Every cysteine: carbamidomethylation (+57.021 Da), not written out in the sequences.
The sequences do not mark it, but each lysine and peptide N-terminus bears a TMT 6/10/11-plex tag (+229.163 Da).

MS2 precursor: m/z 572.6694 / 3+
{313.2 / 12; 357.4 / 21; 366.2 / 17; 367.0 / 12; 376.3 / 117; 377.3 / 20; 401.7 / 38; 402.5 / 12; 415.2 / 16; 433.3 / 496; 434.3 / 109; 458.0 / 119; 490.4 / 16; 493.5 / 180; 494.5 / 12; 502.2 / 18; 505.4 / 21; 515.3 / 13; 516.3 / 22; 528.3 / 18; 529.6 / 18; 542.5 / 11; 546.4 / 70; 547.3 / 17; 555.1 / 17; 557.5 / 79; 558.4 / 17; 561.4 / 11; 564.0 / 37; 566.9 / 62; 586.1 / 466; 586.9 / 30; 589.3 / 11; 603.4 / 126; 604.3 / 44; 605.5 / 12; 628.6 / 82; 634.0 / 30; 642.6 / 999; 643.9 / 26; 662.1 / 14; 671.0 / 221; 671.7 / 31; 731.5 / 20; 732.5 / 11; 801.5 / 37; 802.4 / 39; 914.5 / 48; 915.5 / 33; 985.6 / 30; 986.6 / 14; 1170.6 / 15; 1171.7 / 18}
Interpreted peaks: y1 (376.3), y1 M+1 (377.3), y6²⁺ (401.7), y2 (433.3), y2 M+1 (434.3), b6²⁺ (458.0), b7²⁺ (493.5), y3 (546.4), y3 M+1 (547.3), b8²⁺ (557.5), precursor-H2O³⁺ (566.9), b9²⁺ (586.1), y4 (603.4), y4 M+1 (604.3), b10²⁺ (642.6), b11²⁺ (671.0), b5 (801.5), y6 (802.4), b6 (914.5), b7 (985.6), b7 M+1 (986.6), b9 (1170.6)
Candidates, best first: {"N[Deamidated]IEDVIAQGIGK": "95%"}
PTMs: deamidation on N1 | Chemical formula: C70[13C]8H132N16[15N]2O24 | Monoisotopic mass: 1714.9871 Da | Share of listed intensity explained: 84% | Cleavages seen: 7 of 11 | Taxon: Homo sapiens | Observed mass: 1714.986 Da

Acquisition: Sample: Homo sapiens. Sample details: fraction: 5. The enzyme used for digestion was trypsin. Instrument used: Orbitrap Fusion Lumos. Fragmentation used: CID. Expect fragment mass errors of up to 0.5 m/z.